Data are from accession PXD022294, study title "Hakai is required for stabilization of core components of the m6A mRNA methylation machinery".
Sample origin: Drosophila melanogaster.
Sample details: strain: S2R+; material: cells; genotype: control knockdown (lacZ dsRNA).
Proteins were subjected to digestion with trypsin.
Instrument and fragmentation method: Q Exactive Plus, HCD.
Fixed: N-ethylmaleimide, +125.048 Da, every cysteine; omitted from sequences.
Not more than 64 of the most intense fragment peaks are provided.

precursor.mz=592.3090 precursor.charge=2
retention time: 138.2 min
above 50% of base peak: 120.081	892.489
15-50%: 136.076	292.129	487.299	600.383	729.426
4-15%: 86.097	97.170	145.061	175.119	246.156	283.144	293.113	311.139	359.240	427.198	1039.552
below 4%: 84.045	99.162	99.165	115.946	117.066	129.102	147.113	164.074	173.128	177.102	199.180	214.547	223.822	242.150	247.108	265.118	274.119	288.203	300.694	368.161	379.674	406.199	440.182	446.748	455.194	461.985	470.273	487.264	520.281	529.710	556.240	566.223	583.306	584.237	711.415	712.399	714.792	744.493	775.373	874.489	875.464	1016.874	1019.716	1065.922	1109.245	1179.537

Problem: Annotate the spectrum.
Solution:
175.119  y1 +R
246.156  y2 +A
359.240  y3 +L
487.299  y4 +Q
600.383  y5 +L
300.694  y5^2+
729.426  y6 +E
892.489  y7 +Y
446.748  y7^2+
1039.552  y8 +F
520.281  y8^2+
145.061  b2 +SG
292.129  b3 +F
455.194  b4 +Y
584.237  b5 +E
470.273  y4-NH3
711.415  y6-H2O
712.399  y6-NH3
875.464  y7-NH3
274.119  b3-H2O
566.223  b5-H2O
117.066  a2
427.198  a4
556.240  a5
583.306  parent-H2O^2+
242.150  internal LQ
265.118  internal YE-CO
283.144  internal FY-CO
293.113  internal YE
311.139  internal FY
368.161  internal GFY
406.199  internal YEL
440.182  internal FYE
84.045  immonium E-H2O
86.097  immonium L/I
120.081  immonium F
136.076  immonium Y

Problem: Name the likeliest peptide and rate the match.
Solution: SGFYELQLAR - firm, 99%

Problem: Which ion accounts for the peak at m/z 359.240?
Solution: Assignment for m/z 359.240: y3, i.e. the last 3 residues (LAR), charge 1+.